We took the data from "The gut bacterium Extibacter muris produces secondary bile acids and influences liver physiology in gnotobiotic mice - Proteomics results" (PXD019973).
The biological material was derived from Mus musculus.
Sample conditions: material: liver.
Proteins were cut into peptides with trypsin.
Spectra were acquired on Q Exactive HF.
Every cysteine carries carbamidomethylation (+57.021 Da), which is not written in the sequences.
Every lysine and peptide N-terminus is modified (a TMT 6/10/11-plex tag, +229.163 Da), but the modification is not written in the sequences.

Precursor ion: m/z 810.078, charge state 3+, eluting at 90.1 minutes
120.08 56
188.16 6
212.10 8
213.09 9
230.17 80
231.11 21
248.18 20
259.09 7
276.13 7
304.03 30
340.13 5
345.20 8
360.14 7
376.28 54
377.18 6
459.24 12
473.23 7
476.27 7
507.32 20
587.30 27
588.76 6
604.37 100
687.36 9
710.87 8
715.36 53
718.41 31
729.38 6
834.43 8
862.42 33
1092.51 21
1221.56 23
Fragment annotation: 376.28 = y1+ | 507.32 = y2+ | 604.37 = y3+ | 718.41 = y4+ | 345.20 = b1+ | 459.24 = b3+ | 587.30 = b4+ | 715.36 = b5+ | 862.42 = b6+ | 1092.51 = b8+ | 1221.56 = b9+ | 687.36 = a5+ | 834.43 = a6+ | 212.10 = int NP | 259.09 = int EE | 276.13 = int QF | 360.14 = int TEE | 377.18 = int QFT | 120.08 = immonium F | 230.17 = tag ion
Possible peptides:
- DGGQQFTEEFQTLNPMK 0.99
Modified residues: only the fixed ones
Elemental formula: C101[13C]8H168N24[15N]2O34S
Calculated mass: 2427.2146 Da
Matched intensity: 82%
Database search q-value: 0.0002
Neutral mass: 2427.212 Da
Order not fixed by the main ion series: T7-E8, F10-L13